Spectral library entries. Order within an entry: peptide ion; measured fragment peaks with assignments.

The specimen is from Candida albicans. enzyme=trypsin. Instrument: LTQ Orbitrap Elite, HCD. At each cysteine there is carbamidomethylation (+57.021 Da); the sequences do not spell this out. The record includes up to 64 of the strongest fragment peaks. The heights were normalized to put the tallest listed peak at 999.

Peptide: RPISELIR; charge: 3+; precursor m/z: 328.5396
102.056 416 imm(E)
110.072 210
112.088 157 imm(R-NH3)
113.588 167
116.072 83
129.067 171
129.103 466
130.051 74
130.087 354
136.076 122
147.114 611
155.118 72
156.114 92
157.109 124 y1-H2O
158.093 128 y1-NH3
175.120 999 y1
183.114 129
185.166 672
189.088 112
194.130 97
195.114 298
197.130 431
199.072 95
199.181 289
200.140 298
201.124 87
204.135 383
209.141 85
213.161 188
215.140 203
217.083 147
227.176 112
237.136 188 b2-NH3
246.182 235
249.100 110
254.162 976 b2
260.198 99
267.110 131
271.178 186 y2-NH3
282.182 157
288.204 700 y2
304.183 71
312.193 146
317.220 201
321.241 130
333.216 332
339.252 213 a3
349.236 112 b3-H2O
366.179 146
367.247 552 b3
401.289 745 y3
426.285 100 a4
430.305 139
436.269 301 b4-H2O
446.299 503
454.280 191 b4
512.322 191 y4-H2O
530.333 264 y4
545.371 298
555.327 182 a5
583.324 245 b5
599.356 110 y5-H2O
617.365 265 y5
625.370 85
Chance of being right: 99%